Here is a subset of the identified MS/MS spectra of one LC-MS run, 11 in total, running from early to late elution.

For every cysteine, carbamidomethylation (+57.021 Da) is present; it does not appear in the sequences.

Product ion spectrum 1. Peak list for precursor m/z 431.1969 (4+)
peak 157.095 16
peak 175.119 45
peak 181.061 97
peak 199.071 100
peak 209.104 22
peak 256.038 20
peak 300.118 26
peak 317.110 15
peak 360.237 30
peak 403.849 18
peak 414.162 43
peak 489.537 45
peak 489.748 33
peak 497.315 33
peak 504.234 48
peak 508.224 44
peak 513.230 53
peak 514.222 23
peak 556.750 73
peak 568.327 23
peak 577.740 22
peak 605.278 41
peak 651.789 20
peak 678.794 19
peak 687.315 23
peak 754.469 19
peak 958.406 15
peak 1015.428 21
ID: VPSDNPPGDCDAHGKR (0.90)
PTMs: only the fixed ones
Chemical formula: C69H108N24O26S
Explained intensity: 45%
Cleavages seen: 7 of 15
Identified fragments:
mz,ion
556.75,y10++
513.23,b5
175.12,y1
508.22,y9++
414.16,int PSDN
605.28,y11++
360.24,y3
300.12,int PSD
568.33,y5
1015.43,y9
403.85,y11+++
317.11,int SDN
958.41,y8

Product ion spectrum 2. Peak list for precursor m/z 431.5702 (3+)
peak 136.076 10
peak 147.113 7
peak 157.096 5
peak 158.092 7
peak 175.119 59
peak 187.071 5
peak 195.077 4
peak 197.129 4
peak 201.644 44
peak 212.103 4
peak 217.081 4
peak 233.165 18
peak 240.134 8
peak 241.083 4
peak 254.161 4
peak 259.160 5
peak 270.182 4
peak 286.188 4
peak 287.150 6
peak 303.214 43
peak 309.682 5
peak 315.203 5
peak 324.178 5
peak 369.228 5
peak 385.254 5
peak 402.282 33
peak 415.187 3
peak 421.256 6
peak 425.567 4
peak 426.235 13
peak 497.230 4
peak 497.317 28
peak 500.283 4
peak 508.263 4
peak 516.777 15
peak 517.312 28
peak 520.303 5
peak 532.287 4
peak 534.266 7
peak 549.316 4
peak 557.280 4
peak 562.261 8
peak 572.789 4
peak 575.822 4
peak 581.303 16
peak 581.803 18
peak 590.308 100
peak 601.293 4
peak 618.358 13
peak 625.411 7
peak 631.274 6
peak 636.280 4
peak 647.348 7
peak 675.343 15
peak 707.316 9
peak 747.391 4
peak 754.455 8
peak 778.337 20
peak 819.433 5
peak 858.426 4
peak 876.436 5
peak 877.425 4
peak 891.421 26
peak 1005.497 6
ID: LFREETDVKR (0.99)
PTMs: none
Chemical formula: C56H93N17O18
Explained intensity: 68%
Cleavages seen: 9 of 9
Identified fragments:
mz,ion
590.31,y9++
175.12,y1
201.64,y3++
303.21,y2
402.28,y3
517.31,y4
891.42,b7
233.17,a2
581.80,y9-NH3++
581.30,y9-H2O++
516.78,y8++
675.34,b5
618.36,y5
562.26,int FREE
647.35,a5
158.09,y1-NH3
385.25,y3-NH3
876.44,y7
259.16,y4++
309.68,y5++
508.26,y8-NH3++
286.19,y2-NH3
425.57,precursor-H2O+++
500.28,y4-NH3
747.39,y6
858.43,y7-H2O
217.08,int TD

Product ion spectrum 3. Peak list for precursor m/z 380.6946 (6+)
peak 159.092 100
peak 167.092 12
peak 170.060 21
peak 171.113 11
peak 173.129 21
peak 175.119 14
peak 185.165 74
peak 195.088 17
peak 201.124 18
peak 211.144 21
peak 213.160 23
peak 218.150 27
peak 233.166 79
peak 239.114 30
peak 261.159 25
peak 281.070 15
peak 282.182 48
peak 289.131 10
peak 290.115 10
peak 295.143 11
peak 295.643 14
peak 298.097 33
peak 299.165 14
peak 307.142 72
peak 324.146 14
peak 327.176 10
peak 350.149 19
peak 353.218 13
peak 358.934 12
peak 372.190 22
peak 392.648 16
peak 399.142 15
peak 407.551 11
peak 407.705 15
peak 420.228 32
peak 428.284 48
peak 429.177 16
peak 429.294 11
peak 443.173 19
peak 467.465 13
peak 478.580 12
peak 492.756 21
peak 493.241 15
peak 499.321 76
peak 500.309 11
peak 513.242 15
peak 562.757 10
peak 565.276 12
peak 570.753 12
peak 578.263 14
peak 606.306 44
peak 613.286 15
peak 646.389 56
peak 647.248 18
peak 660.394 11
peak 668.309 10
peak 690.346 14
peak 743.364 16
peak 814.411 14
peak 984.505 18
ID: VLVTHCHPDHVGLAHWLCK (0.90)
PTMs: only the fixed ones
Chemical formula: C102H155N31O25S2
Explained intensity: 37%
Cleavages seen: 8 of 18
Identified fragments:
mz,ion
159.09,immonium W
185.17,a2
307.14,y2
606.31,y4
420.23,y3
213.16,b2
372.19,y5++
492.76,y8++
350.15,int HPD
984.51,y8
743.36,y5
399.14,int THC
407.71,y6++
814.41,y6
407.55,y10+++
295.14,y4-NH3++
290.12,y2-NH3
289.13,y2-H2O

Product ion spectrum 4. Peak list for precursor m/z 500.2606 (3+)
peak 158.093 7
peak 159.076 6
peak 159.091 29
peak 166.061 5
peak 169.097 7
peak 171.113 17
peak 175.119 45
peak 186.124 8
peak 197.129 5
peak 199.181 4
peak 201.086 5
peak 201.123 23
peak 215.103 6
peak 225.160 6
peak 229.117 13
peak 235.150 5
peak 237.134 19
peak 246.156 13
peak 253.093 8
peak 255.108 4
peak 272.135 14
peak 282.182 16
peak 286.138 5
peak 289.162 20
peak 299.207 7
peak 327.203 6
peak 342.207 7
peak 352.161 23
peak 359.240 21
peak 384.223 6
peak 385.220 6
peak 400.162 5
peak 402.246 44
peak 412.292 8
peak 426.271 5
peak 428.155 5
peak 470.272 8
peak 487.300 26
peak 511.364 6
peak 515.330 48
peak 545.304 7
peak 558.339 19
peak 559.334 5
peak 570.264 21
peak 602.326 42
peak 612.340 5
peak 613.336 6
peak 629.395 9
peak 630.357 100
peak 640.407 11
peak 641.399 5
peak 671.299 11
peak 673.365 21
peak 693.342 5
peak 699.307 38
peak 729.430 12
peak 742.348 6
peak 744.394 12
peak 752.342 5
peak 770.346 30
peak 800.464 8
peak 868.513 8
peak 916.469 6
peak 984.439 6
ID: VHDFAEAVDLINR (0.99)
PTMs: none
Chemical formula: C66H103N19O21
Explained intensity: 59%
Cleavages seen: 10 of 12
Identified fragments:
mz,ion
630.36,y5
515.33,y4
175.12,y1
402.25,y3
699.31,b6
770.35,b7
352.16,b3
201.12,int DL-CO
570.26,b5
289.16,y2
237.13,b2
171.11,int AV
272.14,y2-NH3
229.12,int DL
729.43,y6
253.09,int HD
800.46,y7
158.09,y1-NH3
742.35,a7
613.34,y5-NH3
215.10,int VD
385.22,y3-NH3
984.44,b9
612.34,y5-H2O
400.16,int HDF
752.34,b7-H2O
201.09,int AE
286.14,int AVD

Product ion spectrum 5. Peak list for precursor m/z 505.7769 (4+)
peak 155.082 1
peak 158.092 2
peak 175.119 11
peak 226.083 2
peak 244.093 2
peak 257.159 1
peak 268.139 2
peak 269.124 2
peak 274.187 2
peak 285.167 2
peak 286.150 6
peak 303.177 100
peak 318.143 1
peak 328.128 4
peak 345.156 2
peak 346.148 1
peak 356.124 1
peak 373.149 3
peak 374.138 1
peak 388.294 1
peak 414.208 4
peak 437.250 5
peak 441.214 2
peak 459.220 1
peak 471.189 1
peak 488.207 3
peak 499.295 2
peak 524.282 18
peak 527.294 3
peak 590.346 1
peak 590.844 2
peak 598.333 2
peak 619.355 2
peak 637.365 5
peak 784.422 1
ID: REQLAQDPGYVFDILKK (0.90)
PTMs: none
Chemical formula: C92H146N24O27
Explained intensity: 11%
Cleavages seen: 6 of 16
Identified fragments:
mz,ion
286.15,b2
414.21,b3
527.29,b4
269.12,b2-NH3
598.33,b5
590.84,y10++ isotope
268.14,b2-H2O
590.35,y10++
388.29,y3

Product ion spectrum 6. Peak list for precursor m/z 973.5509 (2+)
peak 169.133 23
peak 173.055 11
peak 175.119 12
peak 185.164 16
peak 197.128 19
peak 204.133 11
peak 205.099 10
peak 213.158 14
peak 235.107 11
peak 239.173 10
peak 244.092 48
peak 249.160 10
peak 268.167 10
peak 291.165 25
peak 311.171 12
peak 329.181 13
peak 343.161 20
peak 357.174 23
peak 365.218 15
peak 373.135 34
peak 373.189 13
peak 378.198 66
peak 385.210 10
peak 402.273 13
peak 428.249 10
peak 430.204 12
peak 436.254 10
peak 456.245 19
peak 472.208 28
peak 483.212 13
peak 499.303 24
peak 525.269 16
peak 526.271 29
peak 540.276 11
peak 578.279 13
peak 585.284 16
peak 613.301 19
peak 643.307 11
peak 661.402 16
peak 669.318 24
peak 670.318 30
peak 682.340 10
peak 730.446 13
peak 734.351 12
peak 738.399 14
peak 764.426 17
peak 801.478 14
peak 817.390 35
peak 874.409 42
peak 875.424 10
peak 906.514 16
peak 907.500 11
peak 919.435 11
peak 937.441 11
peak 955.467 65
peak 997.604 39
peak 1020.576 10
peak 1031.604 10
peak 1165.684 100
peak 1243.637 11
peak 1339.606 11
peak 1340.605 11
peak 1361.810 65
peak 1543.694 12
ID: VLDGAEPVPAPVATQVAAIK (0.99)
PTMs: none
Chemical formula: C88H148N22O27
Explained intensity: 41%
Cleavages seen: 10 of 19
Identified fragments:
mz,ion
1165.68,y12
1361.81,y14
244.09,int DGA
997.60,y10
373.14,int DGAE
499.30,y10++
357.17,int LDGA
456.25,b5
185.16,a2
585.28,b6
365.22,int PVPA
213.16,b2
801.48,y8
730.45,y7
402.27,y4
329.18,int TQV
311.17,int TQV-H2O
268.17,int VPA
428.25,a5
385.21,b4
682.34,b7
436.25,int PAPVA

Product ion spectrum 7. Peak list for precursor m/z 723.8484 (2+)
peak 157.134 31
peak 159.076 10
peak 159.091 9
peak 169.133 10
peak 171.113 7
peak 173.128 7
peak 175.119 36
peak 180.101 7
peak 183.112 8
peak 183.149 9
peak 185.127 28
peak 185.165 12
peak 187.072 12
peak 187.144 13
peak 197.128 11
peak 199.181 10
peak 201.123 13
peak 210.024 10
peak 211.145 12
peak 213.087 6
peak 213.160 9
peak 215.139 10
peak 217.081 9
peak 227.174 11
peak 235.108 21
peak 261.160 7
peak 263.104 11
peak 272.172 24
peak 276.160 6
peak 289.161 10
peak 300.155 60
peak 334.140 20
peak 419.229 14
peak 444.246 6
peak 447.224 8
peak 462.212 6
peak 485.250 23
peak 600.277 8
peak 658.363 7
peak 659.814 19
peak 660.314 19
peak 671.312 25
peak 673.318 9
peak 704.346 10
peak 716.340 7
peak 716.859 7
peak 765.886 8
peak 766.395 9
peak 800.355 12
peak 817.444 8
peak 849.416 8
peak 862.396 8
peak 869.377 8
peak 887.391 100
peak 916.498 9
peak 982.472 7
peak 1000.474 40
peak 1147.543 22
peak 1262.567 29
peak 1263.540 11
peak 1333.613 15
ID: IADFISEADFYR (0.99)
PTMs: none
Chemical formula: C67H95N15O21
Explained intensity: 63%
Cleavages seen: 10 of 11
Identified fragments:
mz,ion
887.39,y7
300.16,b3
1000.47,y8
175.12,y1
157.13,a2
1262.57,y10
185.13,b2
671.31,y5
485.25,y3
1147.54,y9
235.11,int DF-CO
334.14,int ADF
1333.61,y11
419.23,a4
201.12,int IS
800.36,y6
187.07,int AD
263.10,int DF
159.08,int AD-CO
217.08,int SE
869.38,y7-H2O
447.22,b4
600.28,y4
183.11,int IS-H2O
173.13,int IS-CO
261.16,int FI
982.47,y8-H2O

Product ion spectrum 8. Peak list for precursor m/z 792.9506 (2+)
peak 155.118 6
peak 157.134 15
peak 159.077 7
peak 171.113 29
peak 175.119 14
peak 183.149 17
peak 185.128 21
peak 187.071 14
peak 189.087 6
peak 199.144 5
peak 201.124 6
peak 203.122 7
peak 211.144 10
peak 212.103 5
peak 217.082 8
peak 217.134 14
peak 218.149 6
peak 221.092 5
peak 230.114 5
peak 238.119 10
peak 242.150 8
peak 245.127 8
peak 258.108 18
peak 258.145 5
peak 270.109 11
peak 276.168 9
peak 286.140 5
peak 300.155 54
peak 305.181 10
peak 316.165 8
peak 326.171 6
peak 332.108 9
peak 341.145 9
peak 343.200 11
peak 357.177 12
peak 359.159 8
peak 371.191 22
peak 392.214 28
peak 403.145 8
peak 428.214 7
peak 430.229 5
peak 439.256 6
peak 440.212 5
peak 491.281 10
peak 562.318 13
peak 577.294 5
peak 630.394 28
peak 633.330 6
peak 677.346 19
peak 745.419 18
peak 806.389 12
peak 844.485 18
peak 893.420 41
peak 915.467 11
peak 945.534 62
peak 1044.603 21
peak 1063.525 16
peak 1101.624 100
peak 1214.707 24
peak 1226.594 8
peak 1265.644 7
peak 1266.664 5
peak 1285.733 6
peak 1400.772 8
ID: LADALGVTVDQLITR (0.99)
PTMs: none
Chemical formula: C69H121N19O23
Explained intensity: 56%
Cleavages seen: 11 of 14
Identified fragments:
mz,ion
1101.62,y10
945.53,y8
300.16,b3
171.11,int LG
630.39,y5
1214.71,y11
371.19,b4
185.13,b2
1044.60,y9
844.49,y7
745.42,y6
258.11,int ADA
157.13,a2
175.12,y1
187.07,int AD
357.18,int DQL
276.17,y2
242.15,int QL
1400.77,y13
159.08,int AD-CO
201.12,int VT
258.15,int GVT

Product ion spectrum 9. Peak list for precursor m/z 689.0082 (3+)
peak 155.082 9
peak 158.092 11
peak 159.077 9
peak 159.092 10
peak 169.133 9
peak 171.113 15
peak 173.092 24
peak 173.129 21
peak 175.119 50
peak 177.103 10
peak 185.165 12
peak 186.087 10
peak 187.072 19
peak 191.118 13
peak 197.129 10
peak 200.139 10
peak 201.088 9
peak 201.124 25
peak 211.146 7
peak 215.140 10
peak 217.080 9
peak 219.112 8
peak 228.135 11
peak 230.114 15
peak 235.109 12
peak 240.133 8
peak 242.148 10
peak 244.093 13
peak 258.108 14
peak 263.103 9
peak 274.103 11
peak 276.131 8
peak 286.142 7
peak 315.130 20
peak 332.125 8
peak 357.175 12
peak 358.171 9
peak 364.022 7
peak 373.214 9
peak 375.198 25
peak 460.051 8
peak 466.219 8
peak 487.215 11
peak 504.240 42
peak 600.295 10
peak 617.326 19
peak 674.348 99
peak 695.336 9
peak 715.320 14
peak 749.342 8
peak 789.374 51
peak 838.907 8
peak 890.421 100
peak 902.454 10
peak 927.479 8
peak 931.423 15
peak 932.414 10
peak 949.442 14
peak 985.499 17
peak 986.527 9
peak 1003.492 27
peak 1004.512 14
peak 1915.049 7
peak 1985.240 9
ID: TAGEQIDFSLLTDGLEAER (0.99)
PTMs: none
Chemical formula: C88H141N23O34
Explained intensity: 71%
Cleavages seen: 12 of 18
Identified fragments:
mz,ion
890.42,y8
674.35,y6
789.37,y7
175.12,y1
504.24,y4
201.12,int SL
375.20,y3
173.09,b2
173.13,int SL-CO
315.13,int GEQ
617.33,y5
187.07,int GE
985.50,y9-H2O
171.11,int GL
931.42,b9-H2O
230.11,b3
258.11,int EQ
715.32,b7
357.18,int QID
235.11,int FS
158.09,y1-NH3
487.22,b5
274.10,int TDG
600.30,b6
197.13,int LT-H2O
215.14,int LT
242.15,int QI
155.08,b2-H2O
358.17,y3-NH3
217.08,int TD
263.10,int DF
159.08,int GE-CO
201.09,int EA
286.14,int DGL

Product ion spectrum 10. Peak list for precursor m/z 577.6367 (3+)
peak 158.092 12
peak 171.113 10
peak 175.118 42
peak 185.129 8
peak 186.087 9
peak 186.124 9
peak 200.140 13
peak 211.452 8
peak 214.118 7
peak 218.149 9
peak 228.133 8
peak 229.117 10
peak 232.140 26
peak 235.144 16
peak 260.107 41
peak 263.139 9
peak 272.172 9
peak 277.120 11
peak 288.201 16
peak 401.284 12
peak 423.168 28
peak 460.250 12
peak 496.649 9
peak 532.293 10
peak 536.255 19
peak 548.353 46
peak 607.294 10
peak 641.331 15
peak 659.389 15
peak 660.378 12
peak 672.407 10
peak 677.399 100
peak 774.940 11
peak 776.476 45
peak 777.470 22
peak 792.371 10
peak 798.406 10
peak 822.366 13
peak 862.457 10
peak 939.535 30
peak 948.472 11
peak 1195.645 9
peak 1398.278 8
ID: MQYLAGQYVEFLLR (0.99)
PTMs: none
Chemical formula: C81H123N19O21S
Explained intensity: 68%
Cleavages seen: 11 of 13
Identified fragments:
mz,ion
677.40,y5
548.35,y4
776.48,y6
175.12,y1
260.11,b2
939.54,y7
423.17,b3
536.26,b4
288.20,y2
235.14,int YV-CO
659.39,y5-H2O
401.28,y3
660.38,y5-NH3
158.09,y1-NH3
277.12,int EF
229.12,int VE
792.37,b7
607.29,b5
263.14,int YV
186.09,int GQ
1195.65,y10
185.13,int LA

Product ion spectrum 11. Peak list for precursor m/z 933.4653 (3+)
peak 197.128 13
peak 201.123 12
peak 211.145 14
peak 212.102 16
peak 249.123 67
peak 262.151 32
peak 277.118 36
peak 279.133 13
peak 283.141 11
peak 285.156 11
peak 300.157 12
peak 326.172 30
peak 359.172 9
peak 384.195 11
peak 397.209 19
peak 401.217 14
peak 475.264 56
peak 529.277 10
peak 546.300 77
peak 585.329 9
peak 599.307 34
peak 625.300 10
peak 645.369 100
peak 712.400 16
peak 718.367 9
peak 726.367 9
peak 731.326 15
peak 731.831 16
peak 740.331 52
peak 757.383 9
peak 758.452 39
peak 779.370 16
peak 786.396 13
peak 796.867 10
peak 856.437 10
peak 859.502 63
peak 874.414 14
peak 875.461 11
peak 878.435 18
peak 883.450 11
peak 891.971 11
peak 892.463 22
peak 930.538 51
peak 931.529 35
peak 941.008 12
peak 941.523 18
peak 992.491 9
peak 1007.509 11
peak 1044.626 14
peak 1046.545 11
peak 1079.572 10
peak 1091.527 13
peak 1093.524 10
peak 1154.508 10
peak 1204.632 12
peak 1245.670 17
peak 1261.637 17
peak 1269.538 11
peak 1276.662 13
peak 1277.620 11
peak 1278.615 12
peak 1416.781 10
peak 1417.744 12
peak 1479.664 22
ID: FEPIDALTDHEDGLSDLATIVAGATAR (0.90)
PTMs: none
Chemical formula: C121H192N32O44
Explained intensity: 49%
Cleavages seen: 9 of 26
Identified fragments:
mz,ion
645.37,y7
546.30,y6
249.12,a2
859.50,y9
475.26,y5
930.54,y10
758.45,y8
277.12,b2
326.17,int PID
397.21,int PIDA
1245.67,y13
1261.64,y25++
211.15,int PI
401.22,y4-NH3
786.40,b7
300.16,int IDA
201.12,int LS
529.28,y6-NH3

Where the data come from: The sample was taken from Cupriavidus metallidurans CH34. Recorded for this sample: medium: Tris-buffered mineral salt medium with sodium gluconate. Digest: trypsin. Peptides were fragmented with HCD and the spectra were recorded on Orbitrap Exploris 480.